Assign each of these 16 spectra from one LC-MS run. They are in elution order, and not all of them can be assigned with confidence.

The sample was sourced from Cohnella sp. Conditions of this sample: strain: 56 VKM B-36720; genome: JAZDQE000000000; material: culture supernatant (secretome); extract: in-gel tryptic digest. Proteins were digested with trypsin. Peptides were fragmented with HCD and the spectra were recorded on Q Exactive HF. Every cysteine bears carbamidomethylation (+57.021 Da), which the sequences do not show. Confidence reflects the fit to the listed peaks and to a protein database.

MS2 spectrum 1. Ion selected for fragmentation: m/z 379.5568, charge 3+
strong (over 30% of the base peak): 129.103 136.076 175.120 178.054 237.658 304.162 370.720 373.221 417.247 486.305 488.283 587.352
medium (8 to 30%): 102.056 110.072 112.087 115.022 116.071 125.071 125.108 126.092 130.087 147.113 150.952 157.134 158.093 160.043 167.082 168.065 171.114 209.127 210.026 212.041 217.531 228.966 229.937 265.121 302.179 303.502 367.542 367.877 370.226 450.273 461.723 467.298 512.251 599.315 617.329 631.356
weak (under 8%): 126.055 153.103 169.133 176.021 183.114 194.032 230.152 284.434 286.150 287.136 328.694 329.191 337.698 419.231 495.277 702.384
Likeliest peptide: KKVYEAIER as its M+1 isotope (prob. 99%)
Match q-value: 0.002
Fragment matches: 136.076 imm. Y; 304.162 y_2; 417.247 y_3; 488.283 y_4; 175.120 y_1; 129.103 b_2++; 373.221 precursor-H2O+++; 102.056 imm. E; 158.093 y_1-NH3; 112.087 imm. R-NH3; 209.127 y_3++; 599.315 y_5-H2O; 617.329 y_5; 495.277 y_8-H2O++; 702.384 b_6-NH3; 286.150 y_2-H2O; 287.136 y_2-NH3

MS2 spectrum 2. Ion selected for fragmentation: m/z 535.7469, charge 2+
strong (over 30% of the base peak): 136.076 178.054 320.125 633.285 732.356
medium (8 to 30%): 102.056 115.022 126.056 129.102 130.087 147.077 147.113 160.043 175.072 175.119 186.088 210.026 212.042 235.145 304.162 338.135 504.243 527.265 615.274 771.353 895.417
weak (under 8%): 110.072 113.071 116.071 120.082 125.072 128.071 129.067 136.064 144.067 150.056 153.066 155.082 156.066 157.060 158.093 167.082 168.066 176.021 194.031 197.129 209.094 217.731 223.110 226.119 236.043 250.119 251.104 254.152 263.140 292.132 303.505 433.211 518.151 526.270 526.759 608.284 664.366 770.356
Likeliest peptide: SSYVEAEER as its M+1 isotope (prob. 99%)
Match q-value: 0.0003
Fragment matches: 136.076 imm. Y; 633.285 y_5; 732.356 y_6; 320.125 b_3-H2O; 504.243 y_4; 235.145 internal YV-CO; 102.056 imm. E; 175.119 y_1; 895.417 y_7; 147.077 a_2; 338.135 b_3; 304.162 y_2; 175.072 b_2; 615.274 y_5-H2O; 263.140 internal YV; 251.104 internal SY; 223.110 internal SY-CO; 158.093 y_1-NH3; 157.060 b_2-H2O

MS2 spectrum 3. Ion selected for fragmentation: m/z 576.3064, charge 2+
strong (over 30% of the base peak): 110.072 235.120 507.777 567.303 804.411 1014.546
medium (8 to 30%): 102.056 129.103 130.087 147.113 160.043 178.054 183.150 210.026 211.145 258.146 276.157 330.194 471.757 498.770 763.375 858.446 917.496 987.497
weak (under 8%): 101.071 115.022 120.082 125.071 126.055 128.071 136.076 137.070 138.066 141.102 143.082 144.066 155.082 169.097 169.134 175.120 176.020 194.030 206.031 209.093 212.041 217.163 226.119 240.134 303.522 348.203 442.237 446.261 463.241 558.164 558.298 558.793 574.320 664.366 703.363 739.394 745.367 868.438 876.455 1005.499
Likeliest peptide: no confident match

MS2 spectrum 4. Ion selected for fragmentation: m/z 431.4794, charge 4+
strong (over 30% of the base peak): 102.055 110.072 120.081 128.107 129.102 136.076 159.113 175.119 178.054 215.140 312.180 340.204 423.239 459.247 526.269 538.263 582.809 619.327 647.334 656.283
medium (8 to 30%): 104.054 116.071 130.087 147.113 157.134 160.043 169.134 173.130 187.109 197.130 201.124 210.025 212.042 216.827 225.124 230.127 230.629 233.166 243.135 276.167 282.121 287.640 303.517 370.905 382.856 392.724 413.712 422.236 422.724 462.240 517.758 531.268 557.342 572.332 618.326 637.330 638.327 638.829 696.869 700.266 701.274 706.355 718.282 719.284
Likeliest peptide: IESVEIQEDKRYGR as its M+1 isotope (prob. 99%)
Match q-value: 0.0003
Fragment matches: 647.334 y_10++; 175.119 y_1; 102.055 imm. E; 582.809 y_9++; 340.204 y_5++; 526.269 y_8++; 215.140 a_2; 136.076 imm. Y; 517.758 y_8-NH3++; 638.829 y_10-H2O++ isotope; 225.124 b_2-H2O; 462.240 y_7++; 243.135 b_2; 638.327 y_10-H2O++; 696.869 y_11++

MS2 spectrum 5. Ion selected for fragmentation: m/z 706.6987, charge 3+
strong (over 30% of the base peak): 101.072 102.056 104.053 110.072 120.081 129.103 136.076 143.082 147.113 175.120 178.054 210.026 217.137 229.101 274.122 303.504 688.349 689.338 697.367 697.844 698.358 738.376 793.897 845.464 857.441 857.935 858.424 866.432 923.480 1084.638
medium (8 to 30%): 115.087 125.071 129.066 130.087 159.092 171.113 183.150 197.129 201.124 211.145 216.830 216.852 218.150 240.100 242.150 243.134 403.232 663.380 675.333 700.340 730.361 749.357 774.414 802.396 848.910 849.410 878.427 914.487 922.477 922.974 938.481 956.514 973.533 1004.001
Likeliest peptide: AAMIQQGNW[Dioxidation]IQGDIDKVAK (prob. 85%)
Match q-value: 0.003
Fragment matches: 857.935 y_15-NH3++; 274.122 b_3; 104.053 imm. M; 129.103 y_1-H2O; 147.113 y_1; 793.897 y_14-NH3++; 101.072 imm. Q; 738.376 y_13++; 923.480 y_16++ isotope; 845.464 y_8; 866.432 y_15++; 143.082 b_2; 857.441 y_15-H2O++; 802.396 y_14++; 700.340 b_7; 922.974 y_16++; 218.150 y_2; 973.533 y_9; 130.087 y_1-NH3; 201.124 y_2-NH3; 159.092 imm. W; 115.087 a_2; 956.514 y_9-NH3; 125.071 b_2-H2O

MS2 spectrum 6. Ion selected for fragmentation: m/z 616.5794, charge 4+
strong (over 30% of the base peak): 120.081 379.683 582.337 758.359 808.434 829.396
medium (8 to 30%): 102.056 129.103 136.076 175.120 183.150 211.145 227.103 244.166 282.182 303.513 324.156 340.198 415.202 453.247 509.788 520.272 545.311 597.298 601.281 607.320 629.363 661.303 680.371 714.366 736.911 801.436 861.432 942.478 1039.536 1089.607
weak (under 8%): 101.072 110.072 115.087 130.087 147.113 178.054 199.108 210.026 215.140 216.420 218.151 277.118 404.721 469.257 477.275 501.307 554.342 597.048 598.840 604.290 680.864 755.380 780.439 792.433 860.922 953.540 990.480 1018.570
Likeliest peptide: KVEDELFELYKDPNLQEKPK as its M+1 isotope (prob. 99%)
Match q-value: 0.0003
Fragment matches: 120.081 imm. F; 129.103 y_1-H2O; 714.366 b_6; 453.247 internal PNLQ; 211.145 b_2-NH3; 102.056 imm. E; 136.076 imm. Y; 861.432 b_7; 244.166 y_2; 680.371 y_11++; 801.436 y_13++; 601.281 b_5; 629.363 y_5; 736.911 y_12++; 147.113 y_1; 501.307 y_4; 598.840 y_10++; 990.480 b_8; 101.072 imm. Q; 953.540 y_8; 755.380 b_12++; 477.275 y_8++; 860.922 b_14++; 792.433 y_13-H2O++; 130.087 y_1-NH3

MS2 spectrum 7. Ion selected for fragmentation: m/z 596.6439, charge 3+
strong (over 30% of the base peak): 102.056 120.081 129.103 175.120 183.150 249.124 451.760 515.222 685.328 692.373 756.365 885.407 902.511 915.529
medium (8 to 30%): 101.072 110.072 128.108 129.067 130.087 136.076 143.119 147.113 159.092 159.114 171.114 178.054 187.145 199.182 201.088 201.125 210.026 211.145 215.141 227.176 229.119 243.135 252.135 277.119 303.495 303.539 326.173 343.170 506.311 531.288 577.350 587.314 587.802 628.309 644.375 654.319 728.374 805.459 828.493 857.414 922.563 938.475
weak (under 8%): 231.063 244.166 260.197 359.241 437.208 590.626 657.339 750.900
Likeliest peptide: RGEGDIGAEPIDAFIAR as its M+1 isotope (prob. 99%)
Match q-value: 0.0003
Fragment matches: 902.511 y_8; 120.081 imm. F; 692.373 y_6; 885.407 b_9; 756.365 b_8; 685.328 b_7; 451.760 y_8++; 102.056 imm. E; 183.150 internal PI-CO; 515.222 b_5; 175.120 y_1; 577.350 y_5; 857.414 a_9; 805.459 y_7; 728.374 a_8; 326.173 internal PID; 343.170 b_3; 628.309 b_6; 201.088 internal AE; 211.145 internal PI; 129.067 internal GA; 506.311 y_4; 171.114 internal IG; 201.125 internal DI-CO; 101.072 internal GA-CO; 229.119 internal DI; 143.119 internal IG-CO; 359.241 y_3

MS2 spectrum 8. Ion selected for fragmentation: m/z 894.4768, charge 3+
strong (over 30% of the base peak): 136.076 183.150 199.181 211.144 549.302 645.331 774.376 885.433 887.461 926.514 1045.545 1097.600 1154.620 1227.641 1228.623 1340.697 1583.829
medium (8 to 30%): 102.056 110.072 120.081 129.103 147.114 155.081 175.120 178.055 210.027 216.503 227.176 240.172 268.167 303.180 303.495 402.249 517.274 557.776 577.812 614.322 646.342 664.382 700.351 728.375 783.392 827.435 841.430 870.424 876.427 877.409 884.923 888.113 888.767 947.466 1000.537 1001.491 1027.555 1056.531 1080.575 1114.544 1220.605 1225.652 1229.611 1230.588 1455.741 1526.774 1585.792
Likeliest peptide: LIGATAHYVTAELDAGPIIEQDVQR as its M+1 isotope (prob. 99%)
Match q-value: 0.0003
Fragment matches: 774.376 y_6; 1097.600 y_9; 887.461 y_7; 549.302 y_9++; 1154.620 y_10; 183.150 internal PI-CO; 645.331 y_5; 1227.641 b_12; 199.181 a_2; 1340.697 b_13; 211.144 internal PI; 1583.829 b_16; 136.076 imm. Y; 926.514 b_9; 175.120 y_1; 155.081 internal GP; 227.176 b_2; 1225.652 y_11; 577.812 y_10++; 102.056 imm. E; 1455.741 b_14; 614.322 b_12++; 517.274 y_4; 1526.774 b_15; 827.435 b_8; 728.375 b_14++; 1000.537 y_8; 268.167 internal GPI; 1027.555 b_10; 402.249 y_3; 1080.575 b_11-H2O; 303.180 y_2; 664.382 b_7; 783.392 b_16-H2O++; 110.072 imm. H; 870.424 y_7-NH3

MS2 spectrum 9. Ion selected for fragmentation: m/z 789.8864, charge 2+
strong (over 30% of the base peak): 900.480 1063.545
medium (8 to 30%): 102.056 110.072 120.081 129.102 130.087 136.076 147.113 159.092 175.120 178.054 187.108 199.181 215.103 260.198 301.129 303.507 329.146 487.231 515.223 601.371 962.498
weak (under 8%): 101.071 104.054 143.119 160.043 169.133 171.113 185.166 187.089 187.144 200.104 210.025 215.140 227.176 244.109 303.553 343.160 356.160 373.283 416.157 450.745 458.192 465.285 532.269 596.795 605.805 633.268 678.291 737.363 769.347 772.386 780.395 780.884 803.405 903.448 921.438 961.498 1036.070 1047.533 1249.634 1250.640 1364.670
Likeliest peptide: DVGGWYPSDAILER as its M+1 isotope (prob. 90%)
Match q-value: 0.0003
Fragment matches: 900.480 y_8; 1063.545 y_9; 187.108 a_2; 159.092 imm. W; 136.076 imm. Y; 175.120 y_1; 199.181 internal IL-CO; 487.231 a_5; 301.129 internal GGW; 515.223 b_5; 601.371 y_5; 329.146 b_4; 102.056 imm. E; 215.103 b_2; 227.176 internal IL; 678.291 b_6; 450.745 y_8++; 244.109 internal GW; 1250.640 y_10 isotope; 1249.634 y_10

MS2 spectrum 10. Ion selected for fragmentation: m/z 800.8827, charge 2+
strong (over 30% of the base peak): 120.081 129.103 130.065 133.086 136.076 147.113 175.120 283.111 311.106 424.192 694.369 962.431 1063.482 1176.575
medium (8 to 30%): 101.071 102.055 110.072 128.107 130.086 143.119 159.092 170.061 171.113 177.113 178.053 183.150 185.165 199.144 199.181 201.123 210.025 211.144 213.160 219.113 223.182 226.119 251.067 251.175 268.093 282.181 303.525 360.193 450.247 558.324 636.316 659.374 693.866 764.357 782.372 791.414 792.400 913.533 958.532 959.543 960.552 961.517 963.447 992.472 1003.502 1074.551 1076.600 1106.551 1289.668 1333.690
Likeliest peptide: M[Oxidation]YLLTYYADQFR as its M+1 isotope (prob. 99%)
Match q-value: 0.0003
Fragment matches: 424.192 b_3; 1063.482 y_8; 311.106 b_2; 1176.575 y_9; 283.111 a_2; 120.081 imm. F; 136.076 imm. Y; 962.431 y_7; 175.120 y_1; 1289.668 y_10; 450.247 y_3; 360.193 b_3-CH4SO; 101.071 imm. Q; 636.316 y_5

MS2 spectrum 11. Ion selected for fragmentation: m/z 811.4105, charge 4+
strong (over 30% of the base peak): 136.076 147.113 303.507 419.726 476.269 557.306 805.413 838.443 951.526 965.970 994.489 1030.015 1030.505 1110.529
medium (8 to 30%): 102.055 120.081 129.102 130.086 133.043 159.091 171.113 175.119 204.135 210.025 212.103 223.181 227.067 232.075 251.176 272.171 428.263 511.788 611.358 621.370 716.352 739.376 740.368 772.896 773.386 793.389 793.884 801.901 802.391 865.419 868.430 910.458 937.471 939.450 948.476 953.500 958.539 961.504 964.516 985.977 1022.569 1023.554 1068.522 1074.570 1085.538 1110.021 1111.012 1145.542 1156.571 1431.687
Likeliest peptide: EGRLPDAVIACAGGGSNAIGAFAHYIDEPGVR as its M+2 isotope (prob. 99%)
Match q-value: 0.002
Fragment matches: 838.443 b_8; 994.489 y_20++; 1030.015 y_21++; 951.526 b_9; 965.970 y_19++; 1110.529 y_22++ isotope; 136.076 imm. Y; 476.269 b_9++; 419.726 b_8++; 557.306 y_5; 120.081 imm. F; 739.376 b_7; 511.788 b_10++; 428.263 y_4; 1431.687 y_13; 133.043 imm. C(cam); 1022.569 b_10; 937.471 y_18++; 1110.021 y_22++; 232.075 internal AC; 948.476 y_8; 175.119 y_1; 716.352 y_13++; 1145.542 y_23++; 1156.571 y_10; 985.977 y_20-NH3++; 772.896 y_14++; 1068.522 y_9-NH3; 1085.538 y_9; 102.055 a_1; 171.113 internal AV

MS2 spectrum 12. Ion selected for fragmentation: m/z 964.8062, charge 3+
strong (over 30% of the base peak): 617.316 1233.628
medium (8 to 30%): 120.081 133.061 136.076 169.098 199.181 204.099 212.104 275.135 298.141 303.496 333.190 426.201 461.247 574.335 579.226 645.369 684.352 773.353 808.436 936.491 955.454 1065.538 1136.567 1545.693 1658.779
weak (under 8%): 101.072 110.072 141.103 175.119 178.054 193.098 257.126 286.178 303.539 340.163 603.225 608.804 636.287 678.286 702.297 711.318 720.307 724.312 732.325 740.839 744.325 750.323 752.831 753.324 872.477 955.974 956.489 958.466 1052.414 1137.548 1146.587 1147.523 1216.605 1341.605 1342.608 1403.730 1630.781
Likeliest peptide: GFNVLHPM[Oxidation]GWDAFGLPAEQYALQTGR as its M+1 isotope (prob. 60%); or GFNVLH[Oxidation]PMGWDAFGLPAEQYALQTGR as its M+1 isotope (prob. 30%)
Too few site-determining ions to place the modification firmly.
Fragment matches (best match): 1233.628 y_11; 617.316 y_11++; 120.081 imm. F; 808.436 y_7; 1658.779 b_15; 136.076 imm. Y; 645.369 y_6; 936.491 y_8; 1065.538 y_9; 461.247 y_4; 169.098 internal PA; 574.335 y_5; 1136.567 y_10; 1545.693 b_14; 333.190 y_3; 426.201 internal PAEQ; 773.353 b_14++; 298.141 internal PAE; 175.119 y_1; 1342.608 b_12 isotope; 1630.781 a_15; 1403.730 y_13; 141.103 internal PA-CO; 1216.605 y_11-NH3; 1341.605 b_12; 101.072 imm. Q; 110.072 imm. H; 603.225 internal PM[Oxidation]GWD; 1137.548 b_10-H2O; 958.466 precursor-H2O+++; 608.804 y_11-NH3++

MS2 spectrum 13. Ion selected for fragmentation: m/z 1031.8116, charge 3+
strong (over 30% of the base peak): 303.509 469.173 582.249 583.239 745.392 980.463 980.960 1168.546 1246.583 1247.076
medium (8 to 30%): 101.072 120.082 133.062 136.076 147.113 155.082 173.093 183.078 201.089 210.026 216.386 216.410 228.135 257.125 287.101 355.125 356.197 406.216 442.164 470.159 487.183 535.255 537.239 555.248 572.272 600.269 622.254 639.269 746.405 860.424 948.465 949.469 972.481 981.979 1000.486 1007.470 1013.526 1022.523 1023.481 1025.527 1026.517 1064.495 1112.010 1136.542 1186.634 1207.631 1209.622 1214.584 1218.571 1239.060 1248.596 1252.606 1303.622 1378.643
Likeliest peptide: EAGDNIGVNFDPSHLFWQGM[Oxidation]DPIECVK as its M+2 isotope (prob. 70%); or EAGDNIGVN[Deamidated]FDPSHLFWQGM[Oxidation]DPIECVK as its M+1 isotope (prob. 15%); or EAGDNIGVNFDPSHLFWQ[Deamidated]GM[Oxidation]DPIECVK as its M+1 isotope (prob. 10%)
The extra dalton could be deamidation or an isotope peak.
Fragment matches (best match): 1247.076 y_21++ isotope; 745.392 y_6; 980.960 y_16++ isotope; 1246.583 y_21++; 980.463 y_16++; 582.249 b_6-H2O; 1168.546 y_19++; 583.239 b_6-NH3; 469.173 b_5-H2O; 1064.495 y_9; 600.269 b_6; 1214.584 y_21-CH4SO++; 406.216 y_3; 470.159 b_5-NH3; 572.272 a_6; 287.101 internal GDN; 101.072 imm. Q; 639.269 b_7-H2O; 355.125 b_4-H2O; 183.078 b_2-H2O; 1000.486 y_9-CH4SO; 535.255 y_4; 1136.542 y_19-CH4SO++; 120.082 imm. F; 860.424 y_7; 1378.643 y_11; 487.183 b_5; 173.093 a_2; 147.113 y_1; 948.465 y_16-CH4SO++; 1007.470 y_8; 201.089 b_2

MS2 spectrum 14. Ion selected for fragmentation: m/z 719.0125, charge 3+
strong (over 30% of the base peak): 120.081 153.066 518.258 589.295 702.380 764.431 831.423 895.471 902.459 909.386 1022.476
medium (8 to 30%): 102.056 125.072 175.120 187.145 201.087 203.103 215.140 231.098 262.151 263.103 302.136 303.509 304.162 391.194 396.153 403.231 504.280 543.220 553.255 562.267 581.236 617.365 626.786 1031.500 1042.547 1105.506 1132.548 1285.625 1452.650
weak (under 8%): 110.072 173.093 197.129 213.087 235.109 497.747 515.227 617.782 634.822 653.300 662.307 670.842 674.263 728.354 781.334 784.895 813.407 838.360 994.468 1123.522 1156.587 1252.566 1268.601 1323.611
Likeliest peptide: FDFSHFGAITEAELADVER as its M+1 isotope (prob. 99%)
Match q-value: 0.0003
Fragment matches: 589.295 y_5; 702.380 y_6; 831.423 y_7; 518.258 y_4; 120.081 imm. F; 902.459 y_8; 909.386 b_8; 1022.476 b_9; 102.056 imm. E; 403.231 y_3; 175.120 y_1; 201.087 internal EA; 231.098 internal TE; 1031.500 y_9; 187.145 internal IT-CO; 215.140 internal IT; 1105.506 b_10-H2O; 263.103 b_2; 1132.548 y_10; 553.255 b_10-H2O++; 1452.650 b_13; 302.136 internal TEA; 304.162 y_2; 626.786 b_11++; 203.103 internal TE-CO; 562.267 b_10++; 197.129 internal IT-H2O; 781.334 b_6; 617.782 b_11-H2O++; 1252.566 b_11; 1123.522 b_10; 213.087 internal TE-H2O; 813.407 y_7-H2O; 235.109 a_2; 838.360 b_7; 110.072 imm. H; 653.300 b_12-H2O++; 173.093 internal EA-CO; 662.307 b_12++; 1323.611 b_12

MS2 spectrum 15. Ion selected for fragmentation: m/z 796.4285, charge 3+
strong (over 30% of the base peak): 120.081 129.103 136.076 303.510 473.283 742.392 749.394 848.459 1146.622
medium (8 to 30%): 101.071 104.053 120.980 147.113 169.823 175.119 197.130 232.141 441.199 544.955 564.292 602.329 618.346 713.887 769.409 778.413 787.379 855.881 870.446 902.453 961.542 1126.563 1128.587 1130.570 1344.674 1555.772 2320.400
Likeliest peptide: KEIEEIQQQIGQLVFEAAVGR as its M+2 isotope (prob. 85%)
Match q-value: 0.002
Fragment matches: 749.394 y_7; 848.459 y_8; 1146.622 y_11; 120.081 imm. F; 473.283 y_5; 742.392 b_6; 1126.563 b_9; 232.141 y_2; 101.071 imm. Q; 961.542 y_9; 175.119 y_1; 870.446 b_7; 602.329 y_6; 769.409 b_13++

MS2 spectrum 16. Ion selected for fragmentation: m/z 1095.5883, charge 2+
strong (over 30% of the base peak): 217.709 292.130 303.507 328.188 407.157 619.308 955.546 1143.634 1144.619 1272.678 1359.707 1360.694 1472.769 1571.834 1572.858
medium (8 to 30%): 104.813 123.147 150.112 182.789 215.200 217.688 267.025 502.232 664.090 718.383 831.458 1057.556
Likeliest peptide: TW[Trp->Kynurenin]DIVVLSESTPNIEELLK (prob. 40%)
Fragment matches: 1359.707 y_12; 1472.769 y_13; 955.546 y_8; 619.308 b_5; 328.188 internal DIV; 1143.634 y_10; 1272.678 y_11; 1571.834 y_14; 407.157 b_3; 292.130 b_2; 831.458 b_7; 502.232 b_4-H2O; 718.383 b_6